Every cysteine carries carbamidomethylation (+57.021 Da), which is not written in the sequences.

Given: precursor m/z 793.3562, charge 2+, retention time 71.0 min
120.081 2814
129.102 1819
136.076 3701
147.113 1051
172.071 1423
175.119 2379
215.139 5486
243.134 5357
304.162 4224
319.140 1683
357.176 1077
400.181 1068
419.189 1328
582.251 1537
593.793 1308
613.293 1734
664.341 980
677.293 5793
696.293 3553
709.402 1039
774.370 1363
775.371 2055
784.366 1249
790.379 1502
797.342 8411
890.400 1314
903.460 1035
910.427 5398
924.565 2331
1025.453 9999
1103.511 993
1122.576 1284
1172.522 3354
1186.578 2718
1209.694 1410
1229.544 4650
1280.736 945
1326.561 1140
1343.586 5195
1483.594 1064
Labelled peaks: 1025.453 y8+; 797.342 y6+; 215.139 a2+; 910.427 y7+; 243.134 b2+; 1343.586 y11+; 1229.544 y10+; 304.162 y2+; 136.076 imm Y; 696.293 y5+; 1172.522 y9+; 120.081 imm F; 175.119 y1+; 319.140 int(NGF); 582.251 y4+; 172.071 int(NG); 419.189 y3+; 1326.561 y11-NH3+; 357.176 b3+
Ranked matches:
1. LENGFDLTNYDER (very likely)
Formula: C68H100N18O26
Precursor error: -4.9 ppm
Intensity explained: 68%
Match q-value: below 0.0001
Precursor neutral mass: 1584.698 Da
Stretches of unproven order: L1-E2

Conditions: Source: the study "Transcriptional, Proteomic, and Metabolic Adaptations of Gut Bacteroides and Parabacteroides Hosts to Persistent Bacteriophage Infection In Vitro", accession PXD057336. Protease: trypsin. Run on Orbitrap Exploris 480, fragmented with HCD.